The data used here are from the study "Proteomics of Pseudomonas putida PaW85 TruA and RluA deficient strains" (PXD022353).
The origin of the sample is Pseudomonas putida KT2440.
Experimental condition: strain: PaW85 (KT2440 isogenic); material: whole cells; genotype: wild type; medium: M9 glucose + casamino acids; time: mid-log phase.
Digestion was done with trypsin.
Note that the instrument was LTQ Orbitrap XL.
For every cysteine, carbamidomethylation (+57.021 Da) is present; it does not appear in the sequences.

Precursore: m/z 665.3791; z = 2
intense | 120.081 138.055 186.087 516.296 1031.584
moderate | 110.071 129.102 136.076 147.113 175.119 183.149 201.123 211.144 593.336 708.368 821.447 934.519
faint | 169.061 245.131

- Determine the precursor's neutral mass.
  First m/z − 1.00728, then × 2: 1328.744 Da.

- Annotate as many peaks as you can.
  175.12,y1
593.34,y5
708.37,y6
821.45,y7
934.52,y8
1031.58,y9
516.30,y9^2
186.09,b2
169.06,b2-NH3
183.15,internal LP-CO
201.12,internal LS
211.14,internal LP
120.08,F immonium

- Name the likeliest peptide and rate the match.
  ANLPLLDAFLSR, 99%